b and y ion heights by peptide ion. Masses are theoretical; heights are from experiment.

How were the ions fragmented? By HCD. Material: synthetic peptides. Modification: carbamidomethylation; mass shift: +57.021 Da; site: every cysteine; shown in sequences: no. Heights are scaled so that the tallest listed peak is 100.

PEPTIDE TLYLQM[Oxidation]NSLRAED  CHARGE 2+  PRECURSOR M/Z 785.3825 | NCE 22
134.0448 1 (y1), 215.1390 38 (b2), 263.0874 8 (y2), 334.1245 17 (y3), 378.2024 53 (b3),
490.2256 33 (y4), 491.2864 15 (b4), 540.2429 9 (y9(2+)), 596.7850 19 (y10(2+)), 603.3097 11 (y5),
618.8239 32 (b10(2+)), 619.3450 19 (b5), 654.3425 35 (b11(2+)), 678.3167 99 (y11(2+)), 690.3417 12 (y6),
718.8638 100 (b12(2+)), 734.8586 4 (y12(2+)), 766.3804 7 (b6), 804.3846 18 (y7), 880.4233 4 (b7),
951.4200 29 (y8), 967.4553 4 (b8), 1079.4786 38 (y9), 1192.5626 28 (y10), 1236.6405 14 (b10),
1307.6776 7 (b11), 1355.6260 20 (y11)

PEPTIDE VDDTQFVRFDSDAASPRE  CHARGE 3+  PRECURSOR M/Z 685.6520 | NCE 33
148.0604 5 (y1), 215.1026 50 (b2), 304.1616 2 (y2), 330.1296 28 (b3), 401.2143 23 (y3),
431.1772 13 (b4), 481.2405 2 (b8(2+)), 488.2463 30 (y4), 559.2834 34 (y5), 625.7916 46 (y11(2+)),
630.3206 81 (y6), 675.3259 50 (y12(2+)), 706.3043 4 (b6), 745.3475 13 (y7), 748.8600 98 (y13(2+)),
805.3727 2 (b7), 812.8893 61 (y14(2+)), 832.3795 39 (y8), 863.4132 69 (y15(2+)), 920.9266 90 (y16(2+)),
947.4065 11 (y9), 978.4401 100 (y17(2+)), 1094.4749 11 (y10), 1108.5422 1 (b9), 1223.5691 2 (b10),
1425.6281 2 (b12)

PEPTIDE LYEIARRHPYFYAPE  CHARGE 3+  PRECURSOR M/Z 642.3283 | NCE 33
148.0604 5 (y1), 245.1132 100 (y2), 277.1547 2 (b2), 316.1503 4 (y3), 406.1973 1 (b3),
520.2934 3 (b8(2+)), 568.8198 1 (b9(2+)), 650.3515 4 (b10(2+)), 723.8857 17 (b11(2+)), 746.4196 1 (b6),
760.3939 1 (y12(2+)), 805.4174 46 (b12(2+)), 824.9152 3 (y13(2+)), 840.9359 83 (b13(2+)), 906.4468 2 (y14(2+))

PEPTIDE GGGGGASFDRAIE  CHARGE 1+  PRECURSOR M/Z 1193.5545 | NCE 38
115.0502 2 (b2), 148.0604 4 (y1), 172.0717 6 (b3), 229.0931 8 (b4), 261.1445 5 (y2),
286.1146 18 (b5), 357.1517 18 (b6), 444.1837 14 (b7), 488.2827 100 (y4), 591.2521 6 (b8),
603.3097 7 (y5), 706.2791 5 (b9), 750.3781 6 (y6), 837.4101 4 (y7), 862.3802 36 (b10),
908.4472 4 (y8), 933.4173 10 (b11), 965.4687 2 (y9), 1046.5013 9 (b12), 1079.5116 2 (y11)

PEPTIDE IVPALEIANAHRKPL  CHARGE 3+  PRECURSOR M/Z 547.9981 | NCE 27
132.1019 1 (y1), 213.1598 16 (b2), 229.1547 4 (y2), 325.7085 1 (y5(2+)), 357.2496 1 (y3),
361.2270 1 (y6(2+)), 418.2485 1 (y7(2+)), 453.7670 1 (y8(2+)), 510.3091 4 (y9(2+)), 513.3508 1 (y4),
574.8304 6 (y10(2+)), 623.3763 1 (b6), 631.3724 17 (y11(2+)), 650.4097 1 (y5), 666.8909 12 (y12(2+)),
707.4199 1 (b13(2+)), 715.4174 100 (y13(2+)), 721.4468 1 (y6), 764.9515 1 (y14(2+)), 835.4897 1 (y7),
906.5268 2 (y8), 1019.6109 1 (y9), 1148.6534 1 (y10)

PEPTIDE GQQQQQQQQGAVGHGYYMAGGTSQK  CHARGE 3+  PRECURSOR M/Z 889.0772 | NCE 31
147.1128 20 (y1), 186.0873 100 (b2), 275.1714 16 (y2), 314.1459 72 (b3), 362.2034 33 (y3),
442.2045 43 (b4), 463.2511 10 (y4), 520.2725 20 (y5), 570.2631 24 (b5), 577.2940 60 (y6),
648.3311 48 (y7), 650.2930 21 (y12(2+)), 678.8037 36 (y13(2+)), 728.3379 27 (y14(2+)), 779.3716 47 (y8),
792.3672 47 (y16(2+)), 826.3802 9 (b7), 856.3965 15 (y17(2+)), 920.4258 20 (y18(2+)), 942.4349 36 (y9),
984.4551 16 (y19(2+)), 1048.4844 20 (y20(2+)), 1105.4983 27 (y10), 1112.5137 8 (y21(2+)), 1162.5198 68 (y11),
1176.5430 7 (y22(2+)), 1299.5786 13 (y12), 1356.6001 38 (y13), 1455.6686 12 (y14), 1526.7057 5 (y15),
1583.7271 11 (y16)

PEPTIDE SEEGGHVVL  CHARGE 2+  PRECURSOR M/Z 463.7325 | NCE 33
132.1019 22 (y1), 217.0819 100 (b2), 231.1703 11 (y2), 291.1739 1 (y6(2+)), 299.1168 9 (b6(2+)),
330.2387 1 (y3), 346.1245 4 (b3), 348.6510 5 (b7(2+)), 398.1852 1 (b8(2+)), 460.1674 1 (b5),
467.2976 5 (y4), 524.3191 2 (y5), 581.3406 12 (y6), 597.2263 28 (b6), 696.2947 16 (b7),
710.3832 19 (y7), 795.3632 5 (b8), 839.4258 1 (y8)

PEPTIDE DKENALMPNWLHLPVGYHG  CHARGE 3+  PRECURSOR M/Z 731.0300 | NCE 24
213.0982 21 (y2), 244.1292 20 (b2), 373.1718 17 (b3), 376.1616 3 (y3), 433.1830 5 (y4),
440.2272 21 (y8(2+)), 487.2147 5 (b4), 496.7693 5 (y9(2+)), 532.2514 2 (y5), 558.2518 11 (b5),
589.8089 4 (y10(2+)), 600.2793 6 (b10(2+)), 629.3042 65 (y6), 671.3359 13 (b6), 695.3568 68 (y12(2+)),
725.3508 100 (b12(2+)), 742.3882 24 (y7), 760.8770 45 (y13(2+)), 781.8928 36 (b13(2+)), 802.3763 19 (b7),
817.4190 37 (y14(2+)), 852.9376 16 (y15(2+)), 879.4471 28 (y8), 879.9534 3 (b15(2+)), 908.4642 3 (b16(2+)),
909.9590 26 (y16(2+)), 974.4803 40 (y17(2+)), 989.9958 19 (b17(2+)), 992.5312 7 (y9), 1013.4720 8 (b9),
1178.6106 2 (y10), 1199.5514 7 (b10), 1312.6354 9 (b11), 1389.7062 10 (y12), 1520.7467 3 (y13)

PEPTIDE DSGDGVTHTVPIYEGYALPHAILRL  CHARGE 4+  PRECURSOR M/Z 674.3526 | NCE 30
132.1019 4 (y1), 203.0663 23 (b2), 260.0877 2 (b3), 288.2030 4 (y2), 361.7372 7 (y6(2+)),
375.1147 6 (b4), 401.2871 6 (y3), 410.2636 40 (y7(2+)), 432.1361 2 (b5), 435.6830 6 (b9(2+)),
466.8056 8 (y8(2+)), 502.3242 8 (y9(2+)), 505.9488 2 (y13(3+)), 514.3712 7 (y4), 531.2045 3 (b6),
533.7437 12 (b11(2+)), 575.9944 35 (y15(3+)), 583.8558 8 (y10(2+)), 585.4083 13 (y5), 590.2856 1 (b12(2+)),
612.3666 38 (y11(2+)), 676.8879 23 (y12(2+)), 722.0686 2 (y19(3+)), 722.4672 5 (y6), 758.4196 48 (y13(2+)),
774.0986 4 (y21(3+)), 812.4409 4 (y22(3+)), 814.9616 7 (y14(2+)), 819.5200 100 (y7), 831.4481 15 (y23(3+)),
860.4587 2 (y24(3+)), 863.4880 33 (y15(2+)), 870.3588 17 (b9), 913.0222 3 (y16(2+)), 932.6040 12 (y8),
963.5460 2 (y17(2+)), 969.4272 30 (b10), 1003.6411 11 (y9), 1166.7045 3 (y10), 1179.5641 9 (b12),
1223.7260 9 (y11), 1352.7686 4 (y12), 1515.8318 2 (y13)